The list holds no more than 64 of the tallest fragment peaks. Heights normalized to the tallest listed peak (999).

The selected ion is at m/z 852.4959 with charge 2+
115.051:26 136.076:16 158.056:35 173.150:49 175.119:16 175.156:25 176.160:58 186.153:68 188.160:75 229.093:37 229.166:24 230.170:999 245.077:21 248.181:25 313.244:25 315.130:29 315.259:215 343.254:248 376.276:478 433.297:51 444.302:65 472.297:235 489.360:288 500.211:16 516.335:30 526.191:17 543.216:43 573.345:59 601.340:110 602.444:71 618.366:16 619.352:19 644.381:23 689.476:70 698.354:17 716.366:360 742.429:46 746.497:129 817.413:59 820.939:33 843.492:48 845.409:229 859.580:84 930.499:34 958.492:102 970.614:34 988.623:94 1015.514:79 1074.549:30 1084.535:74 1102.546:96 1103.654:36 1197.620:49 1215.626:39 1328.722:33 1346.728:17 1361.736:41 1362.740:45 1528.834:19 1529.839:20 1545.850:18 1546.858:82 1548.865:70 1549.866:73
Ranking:
  (tmt)-IEEDELGSILK(tmt) [secure, 99%]
Error: +0.8 ppm; Intensity explained: 81%; Residues the ladder does not order: none
Labelled peaks: 376.276 y1; 489.360 y2; 602.444 y3; 689.476 y4; 746.497 y5; 859.580 y6; 988.623 y7; 1103.654 y8; 1361.736 y10; 343.254 b1; 472.297 b2; 601.340 b3; 716.366 b4; 845.409 b5; 958.492 b6; 1015.514 b7; 1102.546 b8; 1215.626 b9; 1328.722 b10; 970.614 y7-18; 698.354 b4-18; 1084.535 b8-18; 1197.620 b9-18; 315.259 a1; 444.302 a2; 573.345 a3; 817.413 a5; 930.499 a6; 1074.549 a8; 843.492 precursor-18^2+; 245.077 int. ED; 230.170 whole tag; 1362.740 y10 iso1

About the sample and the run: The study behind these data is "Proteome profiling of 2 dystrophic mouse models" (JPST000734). The sample is from Mus musculus. Sample details: strain: C57BL/6 background; material: tibialis anterior muscle; health: mixed: healthy and Duchenne muscular dystrophy models; time: 16 weeks of age; multiplexed genotypes: wild type, mdx, mdx52 (3 mice each); fraction: IEF fraction 17. The digest was prepared with trypsin. Instrument: Q Exactive; fragmentation: HCD.